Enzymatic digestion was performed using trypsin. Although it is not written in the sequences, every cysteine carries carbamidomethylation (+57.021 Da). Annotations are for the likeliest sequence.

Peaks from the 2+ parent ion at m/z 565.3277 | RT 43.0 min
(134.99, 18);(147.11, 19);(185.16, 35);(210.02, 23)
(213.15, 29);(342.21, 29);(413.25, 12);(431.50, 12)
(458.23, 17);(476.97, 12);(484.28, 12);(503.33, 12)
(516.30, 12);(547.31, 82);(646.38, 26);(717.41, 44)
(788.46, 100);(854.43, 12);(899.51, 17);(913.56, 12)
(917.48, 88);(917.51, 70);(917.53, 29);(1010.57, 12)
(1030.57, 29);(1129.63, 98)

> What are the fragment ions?
147.11 is y1 | 185.16 is a2 | 342.21 is b3 | 413.25 is b4 | 484.28 is b5 | 547.31 is y5 | 646.38 is y6 | 717.41 is y7 | 788.46 is y8 | 917.48 is y9 | 1030.57 is y10

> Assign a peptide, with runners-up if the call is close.
VLEAAVESLAK
Confidence: almost certain, 99%

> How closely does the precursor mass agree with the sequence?
Calculated m/z 565.3268 implies an error of +1.6 ppm.

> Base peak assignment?
m/z 788.46 is due to y8, that is, the last 8 residues (AAVESLAK), charge 1+.

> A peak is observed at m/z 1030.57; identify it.
mz=1030.57; ion=y10; description=the last 10 residues (LEAAVESLAK), charge 1+